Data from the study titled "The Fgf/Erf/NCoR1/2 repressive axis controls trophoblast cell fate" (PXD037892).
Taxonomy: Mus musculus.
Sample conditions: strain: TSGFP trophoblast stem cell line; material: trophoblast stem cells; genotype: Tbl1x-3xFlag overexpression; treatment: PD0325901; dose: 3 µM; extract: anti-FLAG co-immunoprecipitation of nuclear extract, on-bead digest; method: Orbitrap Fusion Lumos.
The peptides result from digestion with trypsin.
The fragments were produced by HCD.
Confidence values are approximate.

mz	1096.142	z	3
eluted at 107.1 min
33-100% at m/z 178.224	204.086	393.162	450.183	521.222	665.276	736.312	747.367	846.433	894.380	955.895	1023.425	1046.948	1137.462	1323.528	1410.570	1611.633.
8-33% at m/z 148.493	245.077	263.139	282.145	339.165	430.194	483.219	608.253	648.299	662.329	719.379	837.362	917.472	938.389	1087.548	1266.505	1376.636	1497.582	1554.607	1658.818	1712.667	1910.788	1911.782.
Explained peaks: 393.162 y3, 450.183 y4, 521.222 y5, 608.253 y6, 665.276 y7, 736.312 y8, 837.362 y9, 894.380 y10, 1023.425 y11, 1137.462 y12, 1266.505 y13, 1323.528 y14, 1410.570 y15, 1497.582 y16, 1554.607 y17, 1611.633 y18, 1712.667 y19, 1910.788 y21, 955.895 y21^2, 430.194 b4, 648.299 b6, 747.367 b7, 846.433 b8, 917.472 b9, 1376.636 b14, 245.077 int. DE, 1911.782 y21 iso1
Proposed sequence: DKADFAVVAGDEASPTTGGSSGENEGTAGSAGPC(mmts)K - 0.98
Chemical formula: C132H208N38O56S2 | Theoretical neutral mass: 3285.4038 Da | Intensity explained: 75% | Backbone bonds with an ion: 23 of 34 | Order not fixed by the main ion series: D1-D4, F5-A6, G10-S14, P15-T16, P33-K35